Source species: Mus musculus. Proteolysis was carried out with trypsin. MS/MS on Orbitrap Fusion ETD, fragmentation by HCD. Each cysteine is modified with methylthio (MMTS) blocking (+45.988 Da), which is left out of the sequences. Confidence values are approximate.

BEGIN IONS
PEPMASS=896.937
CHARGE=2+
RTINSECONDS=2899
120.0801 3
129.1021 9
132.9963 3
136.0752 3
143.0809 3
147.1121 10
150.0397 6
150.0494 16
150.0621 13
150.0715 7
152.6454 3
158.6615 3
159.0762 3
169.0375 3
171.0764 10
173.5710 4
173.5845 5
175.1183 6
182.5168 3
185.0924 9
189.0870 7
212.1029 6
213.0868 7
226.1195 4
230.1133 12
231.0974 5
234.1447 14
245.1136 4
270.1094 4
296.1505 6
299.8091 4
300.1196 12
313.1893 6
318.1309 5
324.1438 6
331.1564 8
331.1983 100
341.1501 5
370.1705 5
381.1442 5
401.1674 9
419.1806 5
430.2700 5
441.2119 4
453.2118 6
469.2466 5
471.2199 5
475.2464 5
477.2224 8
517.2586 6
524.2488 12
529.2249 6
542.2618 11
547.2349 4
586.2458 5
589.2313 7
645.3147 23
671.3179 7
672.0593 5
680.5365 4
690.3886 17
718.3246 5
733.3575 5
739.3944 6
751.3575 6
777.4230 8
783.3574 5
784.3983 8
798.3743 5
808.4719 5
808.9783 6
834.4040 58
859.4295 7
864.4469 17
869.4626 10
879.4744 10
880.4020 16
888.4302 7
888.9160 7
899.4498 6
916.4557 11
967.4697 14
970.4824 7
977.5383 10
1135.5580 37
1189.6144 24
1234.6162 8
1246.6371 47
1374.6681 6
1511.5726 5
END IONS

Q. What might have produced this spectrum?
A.
  STETQGPDLSSPYVPSK, probability 0.99

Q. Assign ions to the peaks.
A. 147.1121 y1; 234.1447 y2; 331.1983 y3; 430.2700 y4; 690.3886 y6; 777.4230 y7; 864.4469 y8; 977.5383 y9; 1189.6144 y11; 1246.6371 y12; 1374.6681 y13; 189.0870 b2; 318.1309 b3; 419.1806 b4; 547.2349 b5; 129.1021 y1-H2O; 313.1893 y3-H2O; 171.0764 b2-H2O; 300.1196 b3-H2O; 401.1674 b4-H2O; 529.2249 b5-H2O; 586.2458 b6-H2O; 888.4302 precursor-NH3++; 270.1094 internal GPD; 136.0752 imm. Y